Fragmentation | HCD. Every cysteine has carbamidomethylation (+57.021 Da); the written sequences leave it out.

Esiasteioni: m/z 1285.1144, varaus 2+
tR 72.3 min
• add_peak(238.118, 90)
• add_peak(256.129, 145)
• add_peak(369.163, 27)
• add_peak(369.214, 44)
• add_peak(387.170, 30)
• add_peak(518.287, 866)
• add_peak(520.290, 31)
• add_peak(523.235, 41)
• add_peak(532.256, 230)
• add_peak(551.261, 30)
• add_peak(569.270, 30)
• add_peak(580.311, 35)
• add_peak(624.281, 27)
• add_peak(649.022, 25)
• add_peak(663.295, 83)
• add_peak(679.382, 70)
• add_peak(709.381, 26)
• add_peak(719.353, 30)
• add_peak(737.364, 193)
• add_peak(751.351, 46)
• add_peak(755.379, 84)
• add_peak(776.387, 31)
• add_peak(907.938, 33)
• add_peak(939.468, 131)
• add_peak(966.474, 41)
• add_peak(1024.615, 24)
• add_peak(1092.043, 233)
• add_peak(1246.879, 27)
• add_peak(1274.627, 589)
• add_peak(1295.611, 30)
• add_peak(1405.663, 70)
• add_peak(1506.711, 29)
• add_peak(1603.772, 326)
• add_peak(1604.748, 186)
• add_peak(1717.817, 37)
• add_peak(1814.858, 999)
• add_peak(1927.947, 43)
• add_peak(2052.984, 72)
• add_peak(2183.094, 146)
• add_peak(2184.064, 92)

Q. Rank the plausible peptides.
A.
1) PASMPGTLPNPTMPGSSAVLMPMER | confident

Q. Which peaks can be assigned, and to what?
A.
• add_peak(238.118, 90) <b3-18>
• add_peak(256.129, 145) <b3>
• add_peak(369.163, 27) <b4-18>
• add_peak(369.214, 44) <internal PGTL>
• add_peak(387.170, 30) <b4>
• add_peak(518.287, 866) <n/a>
• add_peak(520.290, 31) <n/a>
• add_peak(523.235, 41) <b6-18>
• add_peak(532.256, 230) <y4>
• add_peak(551.261, 30) <n/a>
• add_peak(569.270, 30) <n/a>
• add_peak(580.311, 35) <internal PGTLPN>
• add_peak(624.281, 27) <b7-18>
• add_peak(649.022, 25) <n/a>
• add_peak(663.295, 83) <y5>
• add_peak(679.382, 70) <n/a>
• add_peak(709.381, 26) <n/a>
• add_peak(719.353, 30) <n/a>
• add_peak(737.364, 193) <b8-18>
• add_peak(751.351, 46) <n/a>
• add_peak(755.379, 84) <b8>
• add_peak(776.387, 31) <y6>
• add_peak(907.938, 33) <y17^2>
• add_peak(939.468, 131) <n/a>
• add_peak(966.474, 41) <b10>
• add_peak(1024.615, 24) <n/a>
• add_peak(1092.043, 233) <y21^2>
• add_peak(1246.879, 27) <n/a>
• add_peak(1274.627, 589) <y12>
• add_peak(1295.611, 30) <b13>
• add_peak(1405.663, 70) <y13>
• add_peak(1506.711, 29) <y14>
• add_peak(1603.772, 326) <y15>
• add_peak(1604.748, 186) <n/a>
• add_peak(1717.817, 37) <y16>
• add_peak(1814.858, 999) <y17>
• add_peak(1927.947, 43) <y18>
• add_peak(2052.984, 72) <n/a>
• add_peak(2183.094, 146) <y21>
• add_peak(2184.064, 92) <n/a>

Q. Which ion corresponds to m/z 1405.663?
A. m/z 1405.663 is labelled y13, which refers to the last 13 residues (MPGSSAVLMPMER), charge 1+.